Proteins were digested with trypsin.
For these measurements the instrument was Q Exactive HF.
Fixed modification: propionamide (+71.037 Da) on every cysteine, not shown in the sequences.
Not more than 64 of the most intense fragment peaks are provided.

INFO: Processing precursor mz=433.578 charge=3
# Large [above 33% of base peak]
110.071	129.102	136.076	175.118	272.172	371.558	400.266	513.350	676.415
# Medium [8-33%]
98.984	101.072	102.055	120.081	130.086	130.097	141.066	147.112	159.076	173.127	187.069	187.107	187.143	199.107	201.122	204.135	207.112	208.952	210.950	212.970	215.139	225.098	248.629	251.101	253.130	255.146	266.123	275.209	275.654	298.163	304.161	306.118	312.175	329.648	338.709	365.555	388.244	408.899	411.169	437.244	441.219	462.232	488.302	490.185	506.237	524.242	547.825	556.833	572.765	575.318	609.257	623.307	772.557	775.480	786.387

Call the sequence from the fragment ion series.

The precursor ion at m/z 433.578 carries charge 3+, so its neutral mass is 1297.712 Da.

y series, read from the C-terminus, beginning at water plus a proton (19.018):
y1 175.118: +156.100 = R
y2 272.172: +97.054 = P
y3 400.266: +128.094 = K
y4 513.350: +113.084 = L/I
y5 676.415: +163.065 = Y
y6 775.480: +99.065 = V
MH+ exceeds the last y ion by 523.24, corresponding to a gap (residues unknown)

b series | from N-terminus | start H+ (1.007):
b ion 187.069: +186.062 = a gap that could be W, or A + D, or E + G
b ion 411.169: +224.100 = a gap that could be H + S
b ion 524.242: +113.073 = L/I
b ion 623.307: +99.065 = V
b ion 786.387: +163.080 = Y

These steps get as far as {186.062}{224.100}LVYLKPR, leaving the gaps open. Any L could be I.

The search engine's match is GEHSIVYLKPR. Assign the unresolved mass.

Gap 186.062 -> GE (186.064)
Gap 224.100 -> HS (224.091)
The whole peptide comes to 1297.714 Da, against 1297.712 measured.

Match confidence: firm, 99%
Ion assignments:
y1 +R: 175.12
y2 +P: 272.17
y3 +K: 400.27
y4 +L: 513.35
y5 +Y: 676.42
y5++: 338.71
y6 +V: 775.48
y6++: 388.24
y8++ +SI: 488.30
y9++ +H: 556.83
y9+++: 371.56
b2 +GE: 187.07
b4 +HS: 411.17
b5 +I: 524.24
b6 +V: 623.31
b7 +Y: 786.39
y2-NH3: 255.15
y9-H2O++: 547.83
b3-H2O: 306.12
b5-H2O: 506.24
a2: 159.08
int. SI-CO: 173.13
int. SI: 201.12
int. HS: 225.10
Imm-E: 102.06
Imm-H: 110.07
Imm-Y: 136.08